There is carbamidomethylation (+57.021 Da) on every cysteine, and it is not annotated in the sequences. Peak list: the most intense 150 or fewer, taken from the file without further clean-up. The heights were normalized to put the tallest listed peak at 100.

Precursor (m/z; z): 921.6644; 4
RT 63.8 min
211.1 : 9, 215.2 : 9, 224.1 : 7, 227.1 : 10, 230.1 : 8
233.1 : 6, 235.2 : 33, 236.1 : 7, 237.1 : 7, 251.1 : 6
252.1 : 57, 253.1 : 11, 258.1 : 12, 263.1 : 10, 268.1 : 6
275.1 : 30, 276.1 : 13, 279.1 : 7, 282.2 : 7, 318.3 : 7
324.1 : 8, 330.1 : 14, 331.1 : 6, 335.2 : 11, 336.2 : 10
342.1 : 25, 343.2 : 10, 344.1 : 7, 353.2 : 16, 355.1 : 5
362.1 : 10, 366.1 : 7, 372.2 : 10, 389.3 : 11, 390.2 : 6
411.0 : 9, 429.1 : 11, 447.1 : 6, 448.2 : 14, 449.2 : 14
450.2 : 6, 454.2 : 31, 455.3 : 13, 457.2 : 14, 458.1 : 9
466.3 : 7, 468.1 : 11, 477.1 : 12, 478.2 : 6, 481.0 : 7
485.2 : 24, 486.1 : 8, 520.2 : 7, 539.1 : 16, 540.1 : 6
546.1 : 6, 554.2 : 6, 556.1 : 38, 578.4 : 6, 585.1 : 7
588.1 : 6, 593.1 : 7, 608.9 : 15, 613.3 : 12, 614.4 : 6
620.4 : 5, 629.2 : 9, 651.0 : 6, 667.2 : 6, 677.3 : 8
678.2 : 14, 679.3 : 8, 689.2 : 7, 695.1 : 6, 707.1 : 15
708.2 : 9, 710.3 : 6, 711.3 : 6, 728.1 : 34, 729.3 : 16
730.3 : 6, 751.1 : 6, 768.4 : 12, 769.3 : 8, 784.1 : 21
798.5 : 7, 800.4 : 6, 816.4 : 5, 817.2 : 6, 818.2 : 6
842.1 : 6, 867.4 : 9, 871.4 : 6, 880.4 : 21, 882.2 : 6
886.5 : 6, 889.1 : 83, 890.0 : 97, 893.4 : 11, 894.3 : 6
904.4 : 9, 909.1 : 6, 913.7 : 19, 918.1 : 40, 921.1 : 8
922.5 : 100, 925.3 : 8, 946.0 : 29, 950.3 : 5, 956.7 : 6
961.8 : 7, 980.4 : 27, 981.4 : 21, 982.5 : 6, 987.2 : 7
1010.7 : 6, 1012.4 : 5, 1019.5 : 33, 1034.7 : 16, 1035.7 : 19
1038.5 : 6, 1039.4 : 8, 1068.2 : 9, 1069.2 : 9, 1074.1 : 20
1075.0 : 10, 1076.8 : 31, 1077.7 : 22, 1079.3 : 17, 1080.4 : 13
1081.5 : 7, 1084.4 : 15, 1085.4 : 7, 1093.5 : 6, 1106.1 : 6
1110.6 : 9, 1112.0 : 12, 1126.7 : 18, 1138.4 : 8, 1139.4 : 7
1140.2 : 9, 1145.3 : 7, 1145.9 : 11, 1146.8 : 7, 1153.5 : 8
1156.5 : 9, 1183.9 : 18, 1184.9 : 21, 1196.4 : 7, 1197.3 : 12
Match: NHTIYGMVDMMSHVFEQYFHHVSNTPYQDR [0.99]
Calculated mass: 3682.6180 Da; Bonds covered: 8 of 29; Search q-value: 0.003; From protein: Probable NADH-dependent butanol dehydrogenase 1 (yugJ, O05239); Residues: 186-215; Neutral mass: 3682.628 Da
Interpreted peaks: a2 (224.1), b2-NH3 (235.2), b2 (252.1), b3 (353.2), b4-H2O (448.2), b4 (466.3), b5 (629.2), y5 (678.2), y5 M+1 (679.3), y7 (893.4), y7 M+1 (894.3), y8 (980.4), y8 M+1 (981.4), y25 3+ (1019.5), y16 2+ (1034.7)

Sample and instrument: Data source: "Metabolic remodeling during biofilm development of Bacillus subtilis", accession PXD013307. Species of origin: Bacillus subtilis subsp. subtilis NCIB 3610 = ATCC 6051 = DSM 10. Recorded for this sample: strain: NCIB 3610; material: pellicle biofilm cells; time: 32 h. The proteins were cleaved with trypsin. Fragmentation mode: HCD. Expect fragment mass errors of up to 0.5 m/z.